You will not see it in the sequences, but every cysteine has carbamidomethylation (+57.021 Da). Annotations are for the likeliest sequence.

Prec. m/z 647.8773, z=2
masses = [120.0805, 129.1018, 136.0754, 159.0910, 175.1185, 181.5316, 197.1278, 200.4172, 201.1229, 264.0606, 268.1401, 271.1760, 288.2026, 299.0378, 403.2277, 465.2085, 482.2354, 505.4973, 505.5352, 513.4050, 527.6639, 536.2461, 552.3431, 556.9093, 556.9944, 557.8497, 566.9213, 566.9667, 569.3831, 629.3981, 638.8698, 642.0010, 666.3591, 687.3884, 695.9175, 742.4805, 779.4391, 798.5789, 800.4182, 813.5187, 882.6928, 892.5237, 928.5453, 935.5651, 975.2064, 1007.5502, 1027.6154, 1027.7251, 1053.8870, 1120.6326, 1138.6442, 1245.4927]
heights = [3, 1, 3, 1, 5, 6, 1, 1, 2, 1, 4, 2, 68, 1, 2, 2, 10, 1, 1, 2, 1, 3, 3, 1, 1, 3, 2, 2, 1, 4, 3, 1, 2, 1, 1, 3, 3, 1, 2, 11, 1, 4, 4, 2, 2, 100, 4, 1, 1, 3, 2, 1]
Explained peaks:
* 175.1185 = y1
* 268.1401 = b2
* 271.1760 = y2-NH3
* 288.2026 = y2
* 403.2277 = y3
* 465.2085 = b4-NH3
* 482.2354 = b4
* 536.2461 = b5-NH3
* 629.3981 = y5
* 638.8698 = prec-H2O^2
* 666.3591 = b6
* 742.4805 = y6
* 779.4391 = b7
* 813.5187 = y7
* 892.5237 = b8
* 928.5453 = y8
* 1007.5502 = b9
* 1027.6154 = y9
* 1120.6326 = b10
Call: [Gln->pyro-Glu]-QRVDALLLDLR
Conf.: high
Not ruled out: -
PTMs: cyclisation to pyroglutamate on the N-terminus; Chemical formula: C57H99N17O17; Backbone bonds with an ion: 9 of 10; Observed mass: 1293.740 Da; Order taken from the database: Q1-R2

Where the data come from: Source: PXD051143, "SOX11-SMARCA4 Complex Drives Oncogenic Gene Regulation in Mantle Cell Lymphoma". Material from Homo sapiens was analysed. Sample conditions: strain: JVM2; material: nuclear protein extract; genotype: BioID2-SOX11 fusion; treatment: doxycycline 0.1 ug/mL and biotin 50 uM; time: 24 h; extract: streptavidin pull-down of biotinylated proteins. enzyme=trypsin. Mass spectrometer: Orbitrap Fusion Lumos. Fragmentation method: HCD.